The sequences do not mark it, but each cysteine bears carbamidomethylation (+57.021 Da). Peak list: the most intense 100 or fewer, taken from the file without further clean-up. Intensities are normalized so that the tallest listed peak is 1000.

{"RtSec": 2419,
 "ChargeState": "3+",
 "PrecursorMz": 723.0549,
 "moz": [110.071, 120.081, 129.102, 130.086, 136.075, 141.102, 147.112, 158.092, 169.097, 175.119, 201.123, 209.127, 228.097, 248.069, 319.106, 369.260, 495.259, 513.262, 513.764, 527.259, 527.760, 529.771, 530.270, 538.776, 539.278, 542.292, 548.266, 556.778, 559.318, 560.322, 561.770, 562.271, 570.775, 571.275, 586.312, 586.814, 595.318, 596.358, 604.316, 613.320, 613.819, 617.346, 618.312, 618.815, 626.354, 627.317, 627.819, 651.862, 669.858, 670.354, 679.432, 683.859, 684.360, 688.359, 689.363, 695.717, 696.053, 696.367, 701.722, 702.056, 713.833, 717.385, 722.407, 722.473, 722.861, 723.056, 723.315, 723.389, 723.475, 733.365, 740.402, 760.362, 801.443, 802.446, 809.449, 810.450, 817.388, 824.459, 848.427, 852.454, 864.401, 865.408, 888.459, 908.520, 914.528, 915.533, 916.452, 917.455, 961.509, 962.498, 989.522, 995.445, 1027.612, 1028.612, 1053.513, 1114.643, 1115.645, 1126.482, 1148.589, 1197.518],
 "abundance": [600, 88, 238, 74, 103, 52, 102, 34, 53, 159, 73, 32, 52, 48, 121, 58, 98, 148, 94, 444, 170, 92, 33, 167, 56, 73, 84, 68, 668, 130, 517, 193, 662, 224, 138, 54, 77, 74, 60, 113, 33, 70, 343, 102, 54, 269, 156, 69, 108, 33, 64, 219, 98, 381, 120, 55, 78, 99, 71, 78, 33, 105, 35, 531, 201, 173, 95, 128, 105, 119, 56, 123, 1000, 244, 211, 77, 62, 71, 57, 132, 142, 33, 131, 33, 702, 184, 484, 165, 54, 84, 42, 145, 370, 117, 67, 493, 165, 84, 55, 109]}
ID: M[Oxidation]LVREN[Deamidated]GVHSLIIEPVTSR - very likely, 95%
Mods: oxidation on M1 and deamidation on N6
Error: -1.8 ppm
Explained intensity: 68%
Cleavages seen: 10 of 18
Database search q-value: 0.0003
Order taken from the database: M1-N6, P15-S18
Peak annotations: immonium H (110.07); y1-NH3 (158.09); y1 (175.12); internal SL (201.12); internal LVR (369.26); b9^2+ (527.26); b9^2+ 13C (527.76); y5-NH3 (542.29); y5 (559.32); y5 13C (560.32); b10-H2O^2+ (561.77); b10-H2O^2+ 13C (562.27); b10^2+ (570.78); b10^2+ 13C (571.28); y11-H2O^2+ (617.35); b11-H2O^2+ (618.31); b11-H2O^2+ 13C (618.82); y11^2+ (626.35); b11^2+ (627.32); b11^2+ 13C (627.82); b12^2+ (683.86); b12^2+ 13C (684.36); y6 (688.36); y6 13C (689.36); b6-CH4SO (696.37); prec-CH4SO^3+ (701.72); prec-CH4SO^3+ 13C (702.06); prec-NH3^3+ (717.39); prec^3+ (723.06); prec^3+ 13C (723.39); b13^2+ (740.40); b6 (760.36); y7 (801.44); y7 13C (802.45); b7 (817.39); b8-CH4SO (852.45); a8 (888.46); y8 (914.53); y8 13C (915.53); b8 (916.45); b8 13C (917.46); y9 (1027.61); y9 13C (1028.61); b9 (1053.51); y10 (1114.64); y10 13C (1115.65)

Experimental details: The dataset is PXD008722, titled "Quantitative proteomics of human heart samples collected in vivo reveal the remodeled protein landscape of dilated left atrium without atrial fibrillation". Species: Homo sapiens. Conditions of this sample: material: right atrium biopsy; clinical group: mitral valve regurgitation; fraction: 2. Proteins were cut into peptides with trypsin. The mass spectrometer used was Q Exactive, with HCD as the fragmentation method.